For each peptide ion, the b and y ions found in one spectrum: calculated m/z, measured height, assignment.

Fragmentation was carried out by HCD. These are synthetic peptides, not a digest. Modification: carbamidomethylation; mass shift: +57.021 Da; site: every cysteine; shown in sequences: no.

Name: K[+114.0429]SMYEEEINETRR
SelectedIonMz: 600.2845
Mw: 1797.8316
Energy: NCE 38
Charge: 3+
mz_array: [175.119,394.722,432.268,459.244,461.218,523.765,588.286,669.818,675.353,735.338,778.854,1046.522]
intensity_array: [18,6,4,9,2,15,13,33,6,58,100,2]
ann: ["y1+","y6++","y3+","y7++","b3+","y8++","y9++","y10++","y5+","y11++","y12++","y8+"]

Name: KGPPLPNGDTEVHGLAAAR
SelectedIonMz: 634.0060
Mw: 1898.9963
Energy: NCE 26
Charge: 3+
mz_array: [348.201,397.735,512.780,558.336,671.841,695.395,700.352,704.352,809.421,876.457,886.458,1106.548,1205.616]
intensity_array: [100,50,75,100,50,75,25,75,25,25,50,50,50]
ann: ["y7++","y8++","y10++","y6+","b13++","y7+","b14++","y14++","y16++","b9+","y18++","b11+","b12+"]

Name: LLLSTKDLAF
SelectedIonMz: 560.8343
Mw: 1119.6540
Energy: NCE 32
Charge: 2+
mz_array: [166.086,227.175,237.123,340.259,427.292,593.329,694.377,771.461,781.409,884.545,894.493,955.582,1007.577]
intensity_array: [68,100,17,7,3,14,21,23,46,17,74,11,9]
ann: ["y1+","b2+","y2+","b3+","b4+","y5+","y6+","b7+","y7+","b8+","y8+","b9+","y9+"]

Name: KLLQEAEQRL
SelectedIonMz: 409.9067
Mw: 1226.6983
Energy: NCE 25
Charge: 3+
mz_array: [132.102,208.634,242.168,242.186,273.156,288.203,306.689,308.674,342.208,355.270,373.196,416.262,483.329,545.304,548.809,612.372,616.341,683.409,745.384]
intensity_array: [12,2,5,3,3,10,13,7,3,21,2,60,25,100,5,50,37,11,11]
ann: ["y1+","y3++","b4++","b2+","y4++","y2+","b5++","y5++","b6++","b3+","y6++","y3+","b4+","y4+","b9++","b5+","y5+","b6+","y6+"]

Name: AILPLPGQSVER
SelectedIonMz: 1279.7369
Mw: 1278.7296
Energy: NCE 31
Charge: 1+
mz_array: [175.119,185.128,298.213,304.162,395.265,403.230,490.262,508.349,618.321,772.395,790.482,877.514,976.583,982.532,1095.616,1105.625]
intensity_array: [100,11,19,9,23,11,19,9,11,58,9,9,11,45,14,34]
ann: ["y1+","b2+","b3+","y2+","b4+","y3+","y4+","b5+","y5+","y7+","b8+","b9+","b10+","y9+","y10+","b11+"]

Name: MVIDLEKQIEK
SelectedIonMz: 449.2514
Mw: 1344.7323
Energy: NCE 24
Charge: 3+
mz_array: [147.113,231.116,276.155,444.263,501.777,517.298,558.319,607.853,645.393,774.436,887.520,1002.547]
intensity_array: [4,14,2,11,13,2,100,65,2,2,2,3]
ann: ["y1+","b2+","y2+","y7++","y8++","y4+","y9++","y10++","y5+","y6+","y7+","y8+"]

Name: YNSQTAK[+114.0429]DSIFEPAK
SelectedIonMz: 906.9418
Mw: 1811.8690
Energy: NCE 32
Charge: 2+
mz_array: [147.113,218.150,278.114,315.203,365.146,444.245,591.314,594.252,610.320,665.289,704.398,768.389,791.430,825.410,906.457,907.427,1148.595,1219.632,1320.679,1498.681,1535.770]
intensity_array: [16,11,26,100,12,13,25,5,3,3,6,6,22,3,68,31,25,28,29,3,6]
ann: ["y1+","y2+","b2+","y3+","b3+","y4+","y5+","b5+","y10++","b6+","y6+","y13++","y7+","y14++","y8+","b7+","y9+","y10+","y11+","b12+","y13+"]

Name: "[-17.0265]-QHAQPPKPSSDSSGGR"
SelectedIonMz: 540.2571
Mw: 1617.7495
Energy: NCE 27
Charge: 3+
mz_array: [249.098,320.135,425.188,448.194,463.226,489.236,537.762,545.247,578.253,586.289,642.299,650.318,665.285,685.837,752.317,849.370]
intensity_array: [14,13,12,33,4,2,5,3,2,100,4,2,2,8,2,9]
ann: ["b2+","b3+","y9++","b4+","y5+","y10++","y11++","b5+","y6+","y12++","b6+","y13++","y7+","y14++","y8+","y9+"]

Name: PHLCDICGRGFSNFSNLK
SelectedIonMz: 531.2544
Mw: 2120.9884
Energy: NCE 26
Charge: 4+
mz_array: [147.113,235.119,254.620,260.197,304.674,312.134,348.203,361.695,368.676,374.240,461.272,462.891,507.256,508.234,608.340,613.817,623.261,657.298,693.833,700.814,722.383,736.345,750.375,757.835]
intensity_array: [13,21,3,6,6,17,5,2,7,6,35,3,5,9,21,29,82,13,100,16,8,16,6,38]
ann: ["y1+","b2+","b4++","y2+","y5++","b5++","b3+","y6++","b6++","y3+","y4+","y12+++","y9++","b4+","y5+","y11++","b5+","b11++","y12++","b12++","y6+","b6+","y13++","b13++"]

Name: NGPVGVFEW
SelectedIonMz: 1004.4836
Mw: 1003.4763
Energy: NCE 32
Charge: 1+
mz_array: [172.072,205.097,269.124,334.140,368.193,425.214,481.208,524.283,637.298,671.351,800.394,833.419,890.441]
intensity_array: [17,33,100,40,33,60,30,97,7,20,20,53,13]
ann: ["b2+","y1+","b3+","y2+","b4+","b5+","y3+","b6+","y5+","b7+","b8+","y7+","y8+"]

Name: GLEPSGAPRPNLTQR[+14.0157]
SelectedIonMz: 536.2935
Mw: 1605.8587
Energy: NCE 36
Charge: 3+
mz_array: [171.113,189.135,300.155,418.241,498.291,533.809,562.320,605.836,645.368,645.844,654.363,709.873,718.884,742.421]
intensity_array: [16,7,2,1,24,5,24,62,6,7,100,6,9,9]
ann: ["b2+","y1+","b3+","y3+","y8++","y9++","y10++","y11++","y5+","b13++","y12++","b14++","y13++","y6+"]